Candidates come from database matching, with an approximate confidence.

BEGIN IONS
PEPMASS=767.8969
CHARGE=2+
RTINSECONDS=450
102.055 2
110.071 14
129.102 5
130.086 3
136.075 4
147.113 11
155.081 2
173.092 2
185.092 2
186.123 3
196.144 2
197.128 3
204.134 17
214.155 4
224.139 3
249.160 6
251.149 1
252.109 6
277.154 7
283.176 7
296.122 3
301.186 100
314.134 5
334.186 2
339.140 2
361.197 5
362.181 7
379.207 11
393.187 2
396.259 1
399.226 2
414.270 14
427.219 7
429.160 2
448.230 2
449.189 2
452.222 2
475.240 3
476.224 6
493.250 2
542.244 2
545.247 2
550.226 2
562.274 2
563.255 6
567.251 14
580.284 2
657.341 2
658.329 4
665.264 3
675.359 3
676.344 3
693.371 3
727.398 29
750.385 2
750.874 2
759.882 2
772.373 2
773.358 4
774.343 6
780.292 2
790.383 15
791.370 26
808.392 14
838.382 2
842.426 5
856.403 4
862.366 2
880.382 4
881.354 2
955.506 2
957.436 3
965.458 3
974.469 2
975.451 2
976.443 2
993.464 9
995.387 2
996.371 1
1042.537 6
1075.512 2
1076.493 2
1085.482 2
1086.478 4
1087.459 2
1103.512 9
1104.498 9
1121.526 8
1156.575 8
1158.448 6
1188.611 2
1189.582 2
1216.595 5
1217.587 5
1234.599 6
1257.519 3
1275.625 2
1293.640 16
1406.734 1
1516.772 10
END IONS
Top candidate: QLHNSLDPSELPGK
Estimated confidence: 99%
Chemical formula: C66H107N19O23
Calculated monoisotopic mass: 1533.7787 Da
Bond coverage: 11 of 13
Measured neutral mass: 1533.779 Da
Residues the ladder does not order: P8-E10
Identified fragments:
ion	m/z
y(3)	301.19
y(7)	727.40
b(7)-17	791.37
y(2)	204.13
y(12)	1293.64
b(7)-18	790.38
y(4)	414.27
b(7)	808.39
H immonium	110.07
y(1)	147.11
b(3)	379.21
b(10)-17	1104.50
b(10)-18	1103.51
y(11)	1156.58
b(10)	1121.53
y(3)-18	283.18
b(3)-17	362.18
int. PSEL	427.22
b(4)-17	476.22
y(10)	1042.54
b(11)	1234.60
int. HN	252.11
b(5)-17	563.26
b(3)-18	361.20
int. PSE	314.13
b(11)-17	1217.59
y(1)-18	129.10
y(8)	842.43
b(11)-18	1216.60
a(2)	214.16
y(2)-18	186.12
b(2)-18	224.14
y(1)-17	130.09
b(6)-17	676.34
b(6)	693.37
int. PSE-18	296.12
b(6)-18	675.36
b(4)-18	475.24
int. PG	155.08
int. HNS	339.14
y(12)-18	1275.63
int. LHNS	452.22
b(9)-17	975.45
E immonium	102.06
b(5)	580.28
int. PS	185.09
y(9)	955.51
b(4)	493.25
b(9)-18	974.47
b(5)-18	562.27
int. DPSE	429.16
int. LH	251.15
y(13)	1406.73
y(4)-18	396.26

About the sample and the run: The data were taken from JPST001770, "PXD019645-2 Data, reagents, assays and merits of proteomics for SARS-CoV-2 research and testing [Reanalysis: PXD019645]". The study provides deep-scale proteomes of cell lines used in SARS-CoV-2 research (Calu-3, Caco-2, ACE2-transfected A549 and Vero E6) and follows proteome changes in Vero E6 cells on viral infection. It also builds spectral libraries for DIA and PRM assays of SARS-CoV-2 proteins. Protease: trypsin. Note that the instrument was Orbitrap Fusion Lumos.